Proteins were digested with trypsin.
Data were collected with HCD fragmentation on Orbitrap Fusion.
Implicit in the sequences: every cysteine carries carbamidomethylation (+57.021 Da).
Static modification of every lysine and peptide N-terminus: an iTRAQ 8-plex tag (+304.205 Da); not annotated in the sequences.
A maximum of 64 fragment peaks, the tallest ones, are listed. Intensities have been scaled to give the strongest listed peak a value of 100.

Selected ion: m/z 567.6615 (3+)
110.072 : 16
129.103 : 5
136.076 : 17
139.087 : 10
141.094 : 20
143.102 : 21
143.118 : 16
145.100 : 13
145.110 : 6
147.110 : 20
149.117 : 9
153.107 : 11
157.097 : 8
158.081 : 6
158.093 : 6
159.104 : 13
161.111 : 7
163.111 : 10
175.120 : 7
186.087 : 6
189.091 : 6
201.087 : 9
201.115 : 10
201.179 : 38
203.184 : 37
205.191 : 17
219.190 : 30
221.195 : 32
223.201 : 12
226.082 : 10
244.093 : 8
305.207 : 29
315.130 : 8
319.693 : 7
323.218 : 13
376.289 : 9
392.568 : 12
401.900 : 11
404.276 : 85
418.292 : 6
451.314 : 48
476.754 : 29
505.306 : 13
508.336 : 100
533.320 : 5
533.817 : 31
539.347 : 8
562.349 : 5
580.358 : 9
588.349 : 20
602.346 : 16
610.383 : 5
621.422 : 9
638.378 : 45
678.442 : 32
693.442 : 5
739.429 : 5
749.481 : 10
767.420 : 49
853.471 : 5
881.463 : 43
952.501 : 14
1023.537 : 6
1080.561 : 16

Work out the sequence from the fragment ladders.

Precursor at m/z 567.6615 and 3+, hence neutral mass 1699.963 Da.

y ions in order from the C-terminus, measured from water plus a proton (19.018):
y1 451.314: +432.296 = K(+304.21)
y2 508.336: +57.022 = G
y3 621.422: +113.086 = L/I
y4 678.442: +57.020 = G
y5 749.481: +71.039 = A
From the final y ion to the whole peptide (MH+): 951.49 = a stretch of undetermined residues

b series | from N-terminus | start H+ (1.007):
b1 404.276: +403.269 = V with the terminal +304.21
b3 638.378: +234.102 = tentatively A + Y, or F + S, or H + P, order unknown
b4 767.420: +129.042 = E
b5 881.463: +114.043 = N
b6 952.501: +71.038 = A
b7 1023.537: +71.036 = A
b8 1080.561: +57.024 = G
Interval from the last b ion to the full peptide (MH+ less H2O): 602.40 = a stretch of undetermined residues

Combined: V[234.102]ENAAGLGK. These steps give only the mass of each gap. Each L may be isoleucine.

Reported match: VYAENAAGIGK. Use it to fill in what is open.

YA weighs 234.100, for the gap of 234.102.
Peptide mass: 1699.972 Da (calculated).

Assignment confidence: 99%
Assigned peaks:
imm. Y: 136.076
int(NA-CO): 158.093
int(NA): 186.087
int(AE): 201.087
int(EN-H2O): 226.082
int(EN): 244.093
int(AEN): 315.130
a1+: 376.289
b1+: 404.276
y1+: 451.314
y2+: 508.336
a2+: 539.347
a3+: 610.383
y3+: 621.422
b3+: 638.378
y4+: 678.442
a4+: 739.429
y5+: 749.481
b4+: 767.420
a5+: 853.471
b5+: 881.463
b6+: 952.501
b7+: 1023.537
b8+: 1080.561